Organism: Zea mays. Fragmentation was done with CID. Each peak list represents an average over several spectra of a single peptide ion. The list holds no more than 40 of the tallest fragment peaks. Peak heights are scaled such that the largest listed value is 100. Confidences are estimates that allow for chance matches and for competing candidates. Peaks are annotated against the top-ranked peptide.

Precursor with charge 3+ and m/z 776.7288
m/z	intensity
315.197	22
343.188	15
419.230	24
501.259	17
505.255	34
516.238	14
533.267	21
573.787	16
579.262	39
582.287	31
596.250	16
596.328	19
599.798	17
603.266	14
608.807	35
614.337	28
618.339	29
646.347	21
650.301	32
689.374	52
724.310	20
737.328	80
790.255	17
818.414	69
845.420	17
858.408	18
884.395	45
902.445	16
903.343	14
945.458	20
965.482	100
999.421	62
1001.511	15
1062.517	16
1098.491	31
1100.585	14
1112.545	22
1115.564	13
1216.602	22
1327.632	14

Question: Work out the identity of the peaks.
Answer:
* 505.26 = y5
* 618.34 = y6 +I
* 689.37 = y7 +A
* 818.41 = y8 +E
* 965.48 = y9 +F
* 1112.55 = y10 +F
* 1327.63 = y12 +NT
* 343.19 = b4
* 501.26 = b6 +SA
* 614.34 = b7 +I
* 845.42 = b10 +SGS
* 902.45 = b11 +G
* 1001.51 = b12 +V
* 1115.56 = b13 +N
* 1216.60 = b14 +T
* 1062.52 = y22-H2O^2+
* 596.33 = b7-H2O
* 315.20 = a4

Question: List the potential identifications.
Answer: SVGVSAISGSGVNTFFEAIEASAK (confidence 0.99)